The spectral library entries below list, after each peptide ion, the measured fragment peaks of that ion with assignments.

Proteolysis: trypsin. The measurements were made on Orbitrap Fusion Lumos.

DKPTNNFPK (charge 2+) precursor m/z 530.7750
120.081|0.01 (imm. F)
127.086|0.04
129.102|0.43 (y1-H2O)
147.113|0.02 (y1)
155.081|0.03
175.119|0.01
184.108|0.06
198.123|0.03
199.107|0.01 (int(PT))
209.092|0.13
226.118|0.25 (b2-H2O)
226.154|0.02 (y2-H2O)
227.100|0.02 (b2-NH3)
244.129|0.06 (b2)
244.165|0.10 (y2)
313.149|0.01 (int(PTN))
391.234|0.03 (y3)
399.200|0.01
427.193|0.06 (int(PTNN))
454.215|0.02
464.750|0.01 (y8-NH3++)
505.280|0.02 (y4)
540.208|0.03
546.265|0.07
556.251|0.02
557.234|0.05
574.261|0.13 (int(PTNNF))
619.319|0.05 (y5)
702.362|0.01 (y6-H2O)
720.368|0.11 (y6)
730.355|0.02
772.391|0.01
799.405|0.03 (y7-H2O)
800.393|0.07 (y7-NH3)
810.374|0.03
817.418|1.00 (y7)
907.425|0.07
945.515|0.06 (y8)
955.497|0.01
1042.532|0.04
How sure: very high

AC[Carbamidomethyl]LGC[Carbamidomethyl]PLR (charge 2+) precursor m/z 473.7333
104.053|0.02
115.086|0.08
133.043|0.05 (imm. C(cam))
158.092|0.01 (y1-NH3)
170.027|0.01
173.128|0.02
175.119|0.13 (y1)
183.148|0.01 (int(PL-CO))
186.087|0.01
198.022|0.02
204.080|0.13 (a2)
211.144|0.02 (int(PL))
215.048|0.17
229.100|0.02
232.075|0.35 (b2)
246.127|0.13 (int(C[Carbamidomethyl]L-CO))
254.149|0.07
268.129|0.01
271.176|0.03 (y2-NH3)
274.122|0.02 (int(C[Carbamidomethyl]L))
325.223|0.01
331.142|0.05 (int(C[Carbamidomethyl]LG))
345.158|0.02 (b3)
368.229|0.13 (y3-NH3)
385.255|0.19 (y3)
408.693|0.06
438.211|0.01 (y7++)
459.244|0.01
528.257|0.02 (y4-NH3)
545.286|0.10 (y4)
585.284|0.01 (y5-NH3)
590.284|0.04
602.307|0.89 (y5)
698.365|0.03 (y6-NH3)
715.391|1.00 (y6)
719.327|0.05
745.424|0.02
816.381|0.05
857.408|0.03
875.419|0.04 (y7)
How sure: very high